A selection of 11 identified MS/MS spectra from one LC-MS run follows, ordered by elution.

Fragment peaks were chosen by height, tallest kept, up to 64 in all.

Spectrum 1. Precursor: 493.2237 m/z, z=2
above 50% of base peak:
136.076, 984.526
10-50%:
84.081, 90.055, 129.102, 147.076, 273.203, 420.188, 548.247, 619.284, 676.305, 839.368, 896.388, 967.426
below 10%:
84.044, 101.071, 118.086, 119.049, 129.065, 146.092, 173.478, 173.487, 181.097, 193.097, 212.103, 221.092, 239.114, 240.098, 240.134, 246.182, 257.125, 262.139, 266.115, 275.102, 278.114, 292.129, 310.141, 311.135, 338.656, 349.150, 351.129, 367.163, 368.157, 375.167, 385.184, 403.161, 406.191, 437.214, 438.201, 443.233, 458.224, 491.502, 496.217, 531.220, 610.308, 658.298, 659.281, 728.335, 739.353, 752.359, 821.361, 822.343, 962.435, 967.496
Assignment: YQQQAGYGA
Probability: 0.90
Runners-up: QQYQQYQ, probability 0.05
Modifications: none
Precursor mass error: +2.8 ppm
Intensity explained: 58%
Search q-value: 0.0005
Order not fixed by the main ion series: Y1-Q2
Annotated peaks, assuming the first: 84.044: imm. Q-NH3, 90.055: y1, 101.071: imm. Q, 129.065: y2-H2O, 136.076: imm. Y, 147.076: y2, 193.097: int GY-CO, 221.092: int GY, 257.125: int QQ, 275.102: b2-NH3, 278.114: int GYG, 292.129: b2, 310.141: y3, 349.150: y4-H2O, 367.163: y4, 385.184: int QQQ, 403.161: b3-NH3, 420.188: b3, 438.201: y5, 531.220: b4-NH3, 548.247: b4, 619.284: b5, 658.298: b6-H2O, 659.281: b6-NH3, 676.305: b6, 821.361: b7-H2O, 822.343: b7-NH3, 839.368: b7, 896.388: b8

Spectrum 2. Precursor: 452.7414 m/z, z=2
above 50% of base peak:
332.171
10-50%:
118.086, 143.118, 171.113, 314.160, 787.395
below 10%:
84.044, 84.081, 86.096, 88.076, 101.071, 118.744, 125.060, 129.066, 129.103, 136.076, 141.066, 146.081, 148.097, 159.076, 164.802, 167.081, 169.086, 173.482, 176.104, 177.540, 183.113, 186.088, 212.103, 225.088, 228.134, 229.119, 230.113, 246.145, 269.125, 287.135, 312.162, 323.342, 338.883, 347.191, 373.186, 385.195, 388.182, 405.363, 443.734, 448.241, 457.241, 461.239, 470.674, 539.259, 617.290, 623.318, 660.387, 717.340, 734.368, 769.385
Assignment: AVTGQTTQV
Probability: 0.99
Runners-up: none in contention
Modifications: none
Precursor mass error: +2.3 ppm
Intensity explained: 38%
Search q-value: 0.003
Order not fixed by the main ion series: A1-V2, T3-Q5
Annotated peaks: 84.044: imm. Q-NH3, 101.071: imm. Q, 118.086: y1, 143.118: a2, 171.113: b2, 228.134: y2-H2O, 229.119: y2-NH3, 246.145: y2, 269.125: int TGQ-H2O, 287.135: int TGQ, 347.191: y3, 388.182: int TGQT, 443.734: precursor-H2O++, 448.241: y4, 457.241: b5, 717.340: y7-NH3, 734.368: y7, 769.385: b8-H2O, 787.395: b8

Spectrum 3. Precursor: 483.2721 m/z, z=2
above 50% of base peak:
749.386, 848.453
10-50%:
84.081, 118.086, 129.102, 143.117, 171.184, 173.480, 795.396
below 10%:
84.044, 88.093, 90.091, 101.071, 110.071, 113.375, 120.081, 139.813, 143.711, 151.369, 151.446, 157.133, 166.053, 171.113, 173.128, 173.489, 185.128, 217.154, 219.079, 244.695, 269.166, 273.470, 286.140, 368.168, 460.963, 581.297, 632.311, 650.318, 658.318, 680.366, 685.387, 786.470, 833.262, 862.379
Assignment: KLM(ox)SSSVVV
Probability: 0.90
Runners-up: none in contention
Modifications: oxidation on M3
Precursor mass error: +3.4 ppm
Intensity explained: 55%
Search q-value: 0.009
Order not fixed by the main ion series: K1-S6
Annotated peaks: 84.081: imm. K-NH3, 118.086: y1, 217.154: y2, 632.311: b6-H2O, 650.318: b6, 685.387: b7-CH4SO, 749.386: b7, 848.453: b8

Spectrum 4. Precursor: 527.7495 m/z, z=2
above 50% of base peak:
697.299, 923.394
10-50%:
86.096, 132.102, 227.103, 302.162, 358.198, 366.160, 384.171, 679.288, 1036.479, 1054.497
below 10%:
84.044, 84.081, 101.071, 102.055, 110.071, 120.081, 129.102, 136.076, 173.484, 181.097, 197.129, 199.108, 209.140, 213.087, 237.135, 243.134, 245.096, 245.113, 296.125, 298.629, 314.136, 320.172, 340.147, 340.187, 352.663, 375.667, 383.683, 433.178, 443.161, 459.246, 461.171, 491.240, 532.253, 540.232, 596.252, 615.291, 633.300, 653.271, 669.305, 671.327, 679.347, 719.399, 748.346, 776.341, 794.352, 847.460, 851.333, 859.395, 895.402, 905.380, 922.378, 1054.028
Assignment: HVM(ox)PDTPEI
Probability: 0.99
Runners-up: none in contention
Modifications: oxidation on M3
Precursor mass error: +4.1 ppm
Intensity explained: 78%
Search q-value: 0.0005
Order not fixed by the main ion series: H1-V2, P4-D5
Annotated peaks: 84.044: imm. E-H2O, 86.096: imm. L/I, 102.055: imm. E, 110.071: imm. H, 132.102: y1, 181.097: int TP-H2O, 199.108: int TP, 209.140: a2, 213.087: int PD, 227.103: int PE, 237.135: b2, 243.134: y2-H2O, 245.096: int M(ox)P, 296.125: int PDT-H2O, 298.629: b5++, 314.136: int PDT, 320.172: b3-CH4SO, 340.147: b6-H2O++, 340.187: y3-H2O, 358.198: y3, 366.160: b3-H2O, 384.171: b3, 459.246: y4, 461.171: int M(ox)PDT, 532.253: b5-CH4SO, 540.232: int PDTPE, 596.252: b5, 633.300: b6-CH4SO, 669.305: a6, 671.327: y6, 679.288: b6-H2O, 697.299: b6, 776.341: b7-H2O, 794.352: b7, 859.395: b8-CH4SO, 895.402: a8, 905.380: b8-H2O, 923.394: b8

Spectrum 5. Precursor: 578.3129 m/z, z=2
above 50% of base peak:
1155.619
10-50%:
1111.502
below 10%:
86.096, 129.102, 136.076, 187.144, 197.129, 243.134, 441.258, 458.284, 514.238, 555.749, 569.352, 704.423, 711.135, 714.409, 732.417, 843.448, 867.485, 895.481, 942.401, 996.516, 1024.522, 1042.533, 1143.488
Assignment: RINGKYYEI
Probability: 0.90
Runners-up: none in contention
Modifications: none
Precursor mass error: +2.5 ppm
Intensity explained: 80%
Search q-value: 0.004
Order not fixed by the main ion series: R1-G4
Annotated peaks: 86.096: imm. L/I, 136.076: imm. Y, 243.134: y2-H2O, 441.258: b4, 569.352: b5, 704.423: a6, 714.409: b6-H2O, 732.417: b6, 867.485: a7, 895.481: b7, 1024.522: b8, 1155.619: precursor

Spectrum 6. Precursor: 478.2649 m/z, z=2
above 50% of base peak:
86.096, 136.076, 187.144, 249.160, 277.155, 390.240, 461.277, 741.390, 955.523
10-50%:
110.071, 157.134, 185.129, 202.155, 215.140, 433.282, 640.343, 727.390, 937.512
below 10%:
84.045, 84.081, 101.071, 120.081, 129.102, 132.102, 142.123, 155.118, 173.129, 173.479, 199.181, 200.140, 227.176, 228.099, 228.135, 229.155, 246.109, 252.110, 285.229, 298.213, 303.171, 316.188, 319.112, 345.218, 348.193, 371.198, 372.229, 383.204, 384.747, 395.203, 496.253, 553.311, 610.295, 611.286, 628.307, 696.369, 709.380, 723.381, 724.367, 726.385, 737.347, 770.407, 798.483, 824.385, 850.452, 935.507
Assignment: TITSGLHNI
Probability: 0.98
Runners-up: none in contention
Modifications: none
Precursor mass error: +1.9 ppm
Intensity explained: 45%
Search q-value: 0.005
Order not fixed by the main ion series: T1-I2, G5-L6, H7-N8
Annotated peaks: 86.096: imm. L/I, 110.071: imm. H, 132.102: y1, 187.144: a2, 215.140: b2, 228.099: int TSG-H2O, 228.135: y2-H2O, 246.109: int TSG, 277.155: y5++, 316.188: b3, 371.198: y7++, 383.204: y3, 395.203: int SGLH, 553.311: y5, 640.343: y6, 723.381: y7-H2O, 724.367: y7-NH3, 741.390: y7, 955.523: precursor

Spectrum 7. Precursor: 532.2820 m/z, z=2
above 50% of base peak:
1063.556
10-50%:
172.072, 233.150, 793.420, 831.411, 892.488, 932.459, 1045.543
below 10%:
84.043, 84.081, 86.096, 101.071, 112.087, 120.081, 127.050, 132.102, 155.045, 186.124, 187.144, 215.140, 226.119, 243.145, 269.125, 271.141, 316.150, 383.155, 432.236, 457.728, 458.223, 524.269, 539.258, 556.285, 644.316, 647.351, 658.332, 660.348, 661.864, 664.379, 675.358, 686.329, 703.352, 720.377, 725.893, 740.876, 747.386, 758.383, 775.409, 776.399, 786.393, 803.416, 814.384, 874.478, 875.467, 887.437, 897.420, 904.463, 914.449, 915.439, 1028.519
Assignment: GNVERFQTL
Probability: 0.99
Runners-up: none in contention
Modifications: none
Precursor mass error: +3.4 ppm
Intensity explained: 80%
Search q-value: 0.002
Order not fixed by the main ion series: G1-N2
Annotated peaks: 84.043: imm. E-H2O, 86.096: imm. L/I, 101.071: imm. Q, 112.087: imm. R-NH3, 120.081: imm. F, 132.102: y1, 155.045: b2-NH3, 172.072: b2, 215.140: y2-H2O, 233.150: y2, 243.145: a3, 271.141: b3, 383.155: b4-NH3, 432.236: int RFQ, 457.728: b8-H2O++, 458.223: b8-NH3++, 539.258: b5-NH3, 556.285: b5, 647.351: y5-NH3, 664.379: y5, 675.358: a6, 686.329: b6-NH3, 703.352: b6, 775.409: y6-H2O, 776.399: y6-NH3, 793.420: y6, 803.416: a7, 814.384: b7-NH3, 831.411: b7, 874.478: y7-H2O, 875.467: y7-NH3, 892.488: y7, 904.463: a8, 914.449: b8-H2O, 915.439: b8-NH3, 932.459: b8, 1063.556: precursor

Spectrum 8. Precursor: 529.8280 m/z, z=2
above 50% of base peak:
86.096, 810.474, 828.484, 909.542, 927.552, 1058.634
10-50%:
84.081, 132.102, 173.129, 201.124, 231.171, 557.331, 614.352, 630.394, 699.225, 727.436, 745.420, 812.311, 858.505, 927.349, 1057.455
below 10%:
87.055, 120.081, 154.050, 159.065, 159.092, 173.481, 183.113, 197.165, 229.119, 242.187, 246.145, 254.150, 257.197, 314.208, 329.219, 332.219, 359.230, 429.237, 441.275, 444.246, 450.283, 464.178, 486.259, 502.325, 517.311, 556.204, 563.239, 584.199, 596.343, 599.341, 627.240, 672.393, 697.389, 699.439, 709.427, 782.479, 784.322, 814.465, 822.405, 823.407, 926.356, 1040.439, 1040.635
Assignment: KLSDIGITVL
Probability: 0.99
Runners-up: none in contention
Modifications: none
Precursor mass error: +3.0 ppm
Intensity explained: 60%
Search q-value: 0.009
Order not fixed by the main ion series: K1-L2
Annotated peaks: 84.081: imm. K-NH3, 86.096: imm. L/I, 132.102: y1, 173.129: int LS-CO, 183.113: int LS-H2O, 201.124: int LS, 229.119: int DI, 231.171: y2, 242.187: b2, 314.208: y3-H2O, 329.219: b3, 332.219: y3, 429.237: int LSDI, 444.246: b4, 502.325: y5, 557.331: b5, 596.343: b6-H2O, 614.352: b6, 699.439: a7, 709.427: b7-H2O, 727.436: b7, 810.474: b8-H2O, 828.484: b8, 909.542: b9-H2O, 927.552: b9

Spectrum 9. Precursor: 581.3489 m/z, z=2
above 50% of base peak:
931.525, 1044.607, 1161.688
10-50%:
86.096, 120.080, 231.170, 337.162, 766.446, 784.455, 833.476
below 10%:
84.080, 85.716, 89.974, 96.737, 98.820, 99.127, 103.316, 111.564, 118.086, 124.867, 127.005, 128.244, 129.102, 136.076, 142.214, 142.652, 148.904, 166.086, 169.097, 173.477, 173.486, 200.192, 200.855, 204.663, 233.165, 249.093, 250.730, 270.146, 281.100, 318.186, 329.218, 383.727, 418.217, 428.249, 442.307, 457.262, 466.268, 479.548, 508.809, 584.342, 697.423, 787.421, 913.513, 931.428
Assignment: KSLPASLSFLV
Probability: 0.99
Runners-up: none in contention
Modifications: none
Precursor mass error: +2.4 ppm
Intensity explained: 82%
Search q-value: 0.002
Order not fixed by the main ion series: K1-L3, P4-S6
Annotated peaks: 84.080: imm. K-NH3, 86.096: imm. L/I, 118.086: y1, 120.080: imm. F, 169.097: int PA, 231.170: y2, 329.218: b3, 383.727: b8-H2O++, 457.262: b9-H2O++, 466.268: b9++, 584.342: b6, 697.423: b7, 766.446: b8-H2O, 784.455: b8, 833.476: y8, 913.513: b9-H2O, 931.525: b9, 1044.607: b10, 1161.688: precursor

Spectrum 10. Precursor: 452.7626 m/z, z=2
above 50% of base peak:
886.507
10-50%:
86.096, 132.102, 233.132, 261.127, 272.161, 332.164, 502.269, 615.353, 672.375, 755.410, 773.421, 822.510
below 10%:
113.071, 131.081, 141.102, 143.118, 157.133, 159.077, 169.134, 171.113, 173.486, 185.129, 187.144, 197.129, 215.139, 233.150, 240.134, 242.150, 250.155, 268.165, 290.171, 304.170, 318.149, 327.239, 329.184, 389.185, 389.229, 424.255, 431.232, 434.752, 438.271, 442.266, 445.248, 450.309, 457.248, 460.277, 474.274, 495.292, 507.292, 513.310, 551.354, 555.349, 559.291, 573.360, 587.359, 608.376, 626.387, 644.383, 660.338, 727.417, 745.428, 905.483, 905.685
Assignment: M(ox)LAIGIGTL
Probability: 0.99
Runners-up: none in contention
Modifications: oxidation on M1
Precursor mass error: +0.8 ppm
Intensity explained: 68%
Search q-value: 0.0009
Order not fixed by the main ion series: M1-L2
Annotated peaks: 86.096: imm. L/I, 131.081: int GT-CO, 132.102: y1, 143.118: int IG-CO, 157.133: int LA-CO, 159.077: int GT, 171.113: int IG, 185.129: int LA, 197.129: b2-CH4SO, 215.139: y2-H2O, 233.132: a2, 233.150: y2, 242.150: int AIG, 261.127: b2, 268.165: b3-CH4SO, 272.161: y3-H2O, 290.171: y3, 304.170: a3, 329.184: int GIGT, 332.164: b3, 438.271: b5-CH4SO, 442.266: y5-H2O, 445.248: b4, 460.277: y5, 474.274: a5, 502.269: b5, 551.354: b6-CH4SO, 555.349: y6-H2O, 573.360: y6, 587.359: a6, 608.376: b7-CH4SO, 615.353: b6, 626.387: y7-H2O, 644.383: a7, 672.375: b7, 745.428: a8, 755.410: b8-H2O, 773.421: b8

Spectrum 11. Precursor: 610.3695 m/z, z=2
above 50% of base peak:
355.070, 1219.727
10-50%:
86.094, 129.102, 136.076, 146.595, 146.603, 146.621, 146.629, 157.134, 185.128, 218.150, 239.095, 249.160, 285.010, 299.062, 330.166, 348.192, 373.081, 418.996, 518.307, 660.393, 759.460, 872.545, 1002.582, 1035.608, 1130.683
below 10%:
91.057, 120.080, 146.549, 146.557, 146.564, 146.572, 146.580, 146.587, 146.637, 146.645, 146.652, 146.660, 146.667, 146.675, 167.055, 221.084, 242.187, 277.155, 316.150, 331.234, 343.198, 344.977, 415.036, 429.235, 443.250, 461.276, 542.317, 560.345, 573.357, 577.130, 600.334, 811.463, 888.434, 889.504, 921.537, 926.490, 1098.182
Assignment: ALYLVSEILKA
Probability: 0.99
Runners-up: none in contention
Modifications: none
Precursor mass error: +1.7 ppm
Intensity explained: 48%
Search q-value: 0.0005
Order not fixed by the main ion series: A1-L2, E7-I8
Annotated peaks: 86.094: imm. L/I, 136.076: imm. Y, 157.134: a2, 185.128: b2, 218.150: y2, 316.150: int VSE, 330.166: int SEI, 331.234: y3, 348.192: b3, 429.235: int LVSE, 443.250: int SEIL, 461.276: b4, 518.307: y9++, 560.345: b5, 573.357: y5, 660.393: y6, 759.460: y7, 872.545: y8, 889.504: b8, 1002.582: b9, 1035.608: y9, 1130.683: b10, 1219.727: precursor

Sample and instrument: This one is from Homo sapiens. Conditions of this sample: run type: fraction series; strain: SK-N-MC expressing HLA-A*02:01; material: cells; health: Ewing sarcoma; treatment: untreated; extract: HLA class I peptides (bb7.2 immunoprecipitation); fraction: 8. No protease step here; the peptides were measured undigested. Instrument for these spectra: Orbitrap Fusion.